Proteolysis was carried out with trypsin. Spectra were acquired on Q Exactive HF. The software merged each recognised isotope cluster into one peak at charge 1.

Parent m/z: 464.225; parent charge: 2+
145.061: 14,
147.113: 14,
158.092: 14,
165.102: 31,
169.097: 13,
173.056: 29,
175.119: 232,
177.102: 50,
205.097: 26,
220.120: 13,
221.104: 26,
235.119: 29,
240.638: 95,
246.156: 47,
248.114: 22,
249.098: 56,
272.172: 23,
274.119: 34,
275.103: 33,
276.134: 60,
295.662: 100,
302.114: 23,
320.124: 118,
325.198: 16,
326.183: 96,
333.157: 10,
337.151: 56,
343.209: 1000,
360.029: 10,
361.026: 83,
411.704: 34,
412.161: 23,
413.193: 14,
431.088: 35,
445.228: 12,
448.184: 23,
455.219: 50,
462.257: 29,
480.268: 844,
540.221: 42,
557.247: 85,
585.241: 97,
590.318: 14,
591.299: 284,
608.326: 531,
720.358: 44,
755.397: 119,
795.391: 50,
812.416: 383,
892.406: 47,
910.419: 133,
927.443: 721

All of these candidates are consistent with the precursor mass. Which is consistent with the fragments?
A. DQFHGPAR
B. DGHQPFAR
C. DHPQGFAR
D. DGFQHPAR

D, namely DGFQHPAR. Matched b and y ions per candidate: 5 for A, 5 for B, 3 for C and 12 for D.

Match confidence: 99%
Assignments: 145.06 (a2), 158.09 (y1-NH3), 169.10 (int(PA)), 173.06 (b2), 175.12 (y1), 177.10 (int(GF-CO)), 205.10 (int(GF)), 235.12 (int(HP)), 240.64 (y4²⁺), 246.16 (y2), 276.13 (int(FQ)), 302.11 (b3-H2O), 320.12 (b3), 325.20 (y3-H2O), 326.18 (y3-NH3), 333.16 (int(GFQ)), 343.21 (y3), 413.19 (int(FQH)), 448.18 (b4), 455.22 (precursor-H2O²⁺), 462.26 (y4-H2O), 480.27 (y4), 557.25 (a5), 585.24 (b5), 591.30 (y5-NH3), 608.33 (y5), 755.40 (y6), 795.39 (y7-NH3), 812.42 (y7), 927.44 (precursor)